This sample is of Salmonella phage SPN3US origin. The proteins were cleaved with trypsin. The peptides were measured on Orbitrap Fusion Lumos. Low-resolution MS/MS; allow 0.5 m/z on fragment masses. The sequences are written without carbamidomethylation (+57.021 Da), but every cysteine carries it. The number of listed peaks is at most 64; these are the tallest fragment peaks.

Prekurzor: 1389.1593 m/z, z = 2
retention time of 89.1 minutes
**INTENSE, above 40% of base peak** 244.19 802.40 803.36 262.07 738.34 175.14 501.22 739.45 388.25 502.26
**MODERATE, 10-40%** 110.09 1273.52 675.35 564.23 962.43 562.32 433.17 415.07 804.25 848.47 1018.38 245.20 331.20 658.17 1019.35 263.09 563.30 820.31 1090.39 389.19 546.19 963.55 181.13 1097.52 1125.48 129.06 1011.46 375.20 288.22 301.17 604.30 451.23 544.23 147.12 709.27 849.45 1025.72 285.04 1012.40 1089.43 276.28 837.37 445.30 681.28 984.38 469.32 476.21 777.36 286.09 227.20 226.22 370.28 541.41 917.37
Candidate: TDSFLFHYNFPPYSVGETGMVGSPK
Chance of being right: 90%
PTMs: none | Chemical formula: C129H181N29O38S | Theoretical neutral mass: 2776.2843 Da | Precursor mass error: +7.1 ppm | Bonds covered: 11 of 24 | Measured neutral mass: 2776.304 Da | Order not shown by the fragments: T1-F4, F6-H7, F10-V15, G16-T18, G19-V21
Peak assignments: y1 at 147.12 | y2 at 244.19 | y3 at 331.20 | y4 at 388.25 | y7 at 675.35 | y10 at 962.43 | b4 at 451.23 | b5 at 564.23 | b7 at 848.47 | b8 at 1011.46 | b9 at 1125.48 | y1-H2O at 129.06 | y2-H2O at 226.22 | y2-NH3 at 227.20 | y4-H2O at 370.28 | y5-H2O at 469.32 | b4-H2O at 433.17 | b5-H2O at 546.19 | a9 at 1097.52 | imm H at 110.09